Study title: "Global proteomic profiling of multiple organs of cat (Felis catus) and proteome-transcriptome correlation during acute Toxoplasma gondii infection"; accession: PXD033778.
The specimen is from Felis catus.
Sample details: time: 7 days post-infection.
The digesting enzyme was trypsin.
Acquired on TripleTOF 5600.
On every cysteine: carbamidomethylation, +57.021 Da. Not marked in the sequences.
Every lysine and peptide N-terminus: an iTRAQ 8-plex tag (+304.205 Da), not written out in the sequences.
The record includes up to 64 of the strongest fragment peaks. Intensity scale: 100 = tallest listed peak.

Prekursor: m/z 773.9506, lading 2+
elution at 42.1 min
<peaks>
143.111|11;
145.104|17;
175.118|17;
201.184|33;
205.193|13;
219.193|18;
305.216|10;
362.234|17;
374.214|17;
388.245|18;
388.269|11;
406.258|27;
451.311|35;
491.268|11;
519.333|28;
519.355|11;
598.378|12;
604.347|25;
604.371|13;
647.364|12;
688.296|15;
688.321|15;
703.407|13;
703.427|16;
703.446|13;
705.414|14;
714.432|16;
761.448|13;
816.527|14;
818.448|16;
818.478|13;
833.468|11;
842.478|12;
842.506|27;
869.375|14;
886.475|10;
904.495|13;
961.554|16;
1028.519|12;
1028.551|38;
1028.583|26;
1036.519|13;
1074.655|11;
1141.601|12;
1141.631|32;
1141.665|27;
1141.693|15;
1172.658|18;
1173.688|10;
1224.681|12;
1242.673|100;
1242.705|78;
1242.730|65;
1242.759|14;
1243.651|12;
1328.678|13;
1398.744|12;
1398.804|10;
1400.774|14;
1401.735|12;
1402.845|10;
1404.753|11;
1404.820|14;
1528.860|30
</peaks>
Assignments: 175.118 (y1) | 374.214 (y3) | 406.258 (b1) | 519.355 (b2) | 705.414 (b3) | 714.432 (y6) | 833.468 (b4) | 842.478 (y7) | 961.554 (b5) | 1028.551 (y8) | 1141.631 (y9) | 1173.688 (b7)
Proposed peptide: TLWQQLVAQR 99%
Modifications: only the fixed ones
Elemental formula: C63[13C]7H115N20[15N]O18
Calculated mass: 1545.8934 Da
Mass error: -4.4 ppm
Intensity explained: 18%
Backbone bonds with an ion: 7 of 9
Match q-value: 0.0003
From protein: WDFY family member 4 (WDFY4, A0ABI7WG71)
Species: Felis catus
Precursor neutral mass: 1545.887 Da
Order taken from the database: L6-V7, A8-Q9